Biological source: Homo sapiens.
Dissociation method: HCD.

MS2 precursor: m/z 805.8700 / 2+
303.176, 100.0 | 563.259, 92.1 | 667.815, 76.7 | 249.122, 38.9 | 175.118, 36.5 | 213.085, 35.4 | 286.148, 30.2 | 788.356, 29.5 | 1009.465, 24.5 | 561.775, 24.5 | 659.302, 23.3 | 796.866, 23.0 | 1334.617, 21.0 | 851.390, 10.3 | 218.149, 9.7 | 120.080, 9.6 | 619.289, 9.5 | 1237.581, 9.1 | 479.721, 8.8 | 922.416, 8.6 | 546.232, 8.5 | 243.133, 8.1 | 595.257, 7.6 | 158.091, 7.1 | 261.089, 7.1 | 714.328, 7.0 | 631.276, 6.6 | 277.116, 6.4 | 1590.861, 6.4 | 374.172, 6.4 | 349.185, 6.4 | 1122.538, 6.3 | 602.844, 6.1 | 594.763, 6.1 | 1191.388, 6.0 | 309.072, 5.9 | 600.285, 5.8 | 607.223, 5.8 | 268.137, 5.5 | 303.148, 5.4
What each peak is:
  218.149 y2 +AK
  349.185 y3 +M
  600.285 y5 +NH
  714.328 y6 +N
  851.390 y7 +H
  922.416 y8 +A
  1009.465 y9 +S
  1122.538 y10 +L
  561.775 y10²⁺
  1237.581 y11 +D
  619.289 y11²⁺
  1334.617 y12 +P
  667.815 y12²⁺
  277.116 b2 +EF
  374.172 b3 +P
  563.259 b10²⁺
  659.302 y12-NH3²⁺
  249.122 a2
  796.866 precursor-H2O²⁺
  213.085 PD internal
  120.080 immonium F
Likeliest peptide: EFPDLSAHNNHMAK (near certain)
Calculated mass: 1609.7307 Da | Precursor mass error: -3.3 ppm | Explained intensity: 60% | Taxon: Homo sapiens | Precursor neutral mass: 1609.725 Da